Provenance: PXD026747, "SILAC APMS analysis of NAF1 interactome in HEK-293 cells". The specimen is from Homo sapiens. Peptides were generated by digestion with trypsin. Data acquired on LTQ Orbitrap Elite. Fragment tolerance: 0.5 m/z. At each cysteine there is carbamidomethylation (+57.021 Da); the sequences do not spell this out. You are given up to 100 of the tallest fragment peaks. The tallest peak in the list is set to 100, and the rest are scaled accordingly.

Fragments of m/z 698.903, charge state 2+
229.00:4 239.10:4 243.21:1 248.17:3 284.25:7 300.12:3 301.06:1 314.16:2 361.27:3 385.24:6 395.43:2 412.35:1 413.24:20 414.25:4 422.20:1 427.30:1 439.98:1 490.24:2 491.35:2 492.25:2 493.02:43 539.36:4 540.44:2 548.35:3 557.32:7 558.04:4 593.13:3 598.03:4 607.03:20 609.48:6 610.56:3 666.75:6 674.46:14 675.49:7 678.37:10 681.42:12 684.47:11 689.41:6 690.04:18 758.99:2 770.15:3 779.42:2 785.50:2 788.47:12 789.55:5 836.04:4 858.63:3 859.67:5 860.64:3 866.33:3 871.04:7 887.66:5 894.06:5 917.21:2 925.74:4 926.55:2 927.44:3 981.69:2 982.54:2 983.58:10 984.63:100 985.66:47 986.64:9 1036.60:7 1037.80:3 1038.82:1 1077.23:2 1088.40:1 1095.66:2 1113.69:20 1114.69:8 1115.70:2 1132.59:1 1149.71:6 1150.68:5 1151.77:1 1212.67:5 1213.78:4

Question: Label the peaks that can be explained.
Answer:
248.17 y2
284.25 b3
361.27 y3
385.24 a4
413.24 b4
414.25 b4 isotope
493.02 y9^2
557.32 y10^2
607.03 y11^2
609.48 b6
674.46 y6
675.49 y6 isotope
690.04 parent-H2O^2
788.47 y7
789.55 y7 isotope
887.66 y8
984.63 y9
985.66 y9 isotope
1036.60 b10
1037.80 b10 isotope
1095.66 y10-H2O
1113.69 y10
1114.69 y10 isotope
1149.71 b11
1150.68 b11 isotope
1212.67 y11
1213.78 y11 isotope

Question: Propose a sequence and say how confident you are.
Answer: IAVEPVNPSELPK[Label:2H(4)] (prob. 0.99)

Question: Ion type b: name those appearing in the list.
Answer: b3, b4, b6, b10 and b11.

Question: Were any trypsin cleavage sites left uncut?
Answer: Zero.